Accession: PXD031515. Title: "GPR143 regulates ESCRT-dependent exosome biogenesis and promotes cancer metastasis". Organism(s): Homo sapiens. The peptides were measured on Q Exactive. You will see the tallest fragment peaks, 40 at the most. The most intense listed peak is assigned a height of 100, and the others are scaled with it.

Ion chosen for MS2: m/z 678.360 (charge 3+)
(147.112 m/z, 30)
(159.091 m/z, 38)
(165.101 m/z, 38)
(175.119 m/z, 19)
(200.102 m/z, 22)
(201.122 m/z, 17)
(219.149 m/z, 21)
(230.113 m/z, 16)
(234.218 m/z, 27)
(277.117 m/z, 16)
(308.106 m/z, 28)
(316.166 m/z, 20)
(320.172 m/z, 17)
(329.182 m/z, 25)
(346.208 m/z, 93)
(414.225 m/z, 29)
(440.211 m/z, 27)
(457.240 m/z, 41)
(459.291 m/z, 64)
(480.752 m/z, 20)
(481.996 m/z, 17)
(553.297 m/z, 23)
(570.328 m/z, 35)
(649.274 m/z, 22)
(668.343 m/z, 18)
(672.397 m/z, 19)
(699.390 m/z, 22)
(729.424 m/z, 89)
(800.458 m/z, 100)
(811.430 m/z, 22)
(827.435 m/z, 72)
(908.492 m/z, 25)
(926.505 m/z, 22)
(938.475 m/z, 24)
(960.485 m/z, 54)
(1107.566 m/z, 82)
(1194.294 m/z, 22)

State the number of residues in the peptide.
The peptide has 18 residues.

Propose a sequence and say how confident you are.
QTNIIWAVFC[Carbamidomethyl]AGNVIAQK (0.99)

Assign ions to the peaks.
* 147.11 = y1+
* 159.09 = imm(W)
* 200.10 = AQ internal
* 230.11 = b2+
* 308.11 = FC[Carbamidomethyl] internal
* 316.17 = a3+
* 329.18 = y3-NH3+
* 346.21 = y3+
* 440.21 = b4-NH3+
* 457.24 = b4+
* 459.29 = y4+
* 480.75 = y9++
* 553.30 = b5-NH3+
* 570.33 = b5+
* 672.40 = y6+
* 729.42 = y7+
* 800.46 = y8+
* 827.44 = b7+
* 908.49 = b8-H2O+
* 926.51 = b8+
* 960.49 = y9+
* 1107.57 = y10+

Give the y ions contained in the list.
y1, y3, y4, y6, y7, y8, y9 and y10.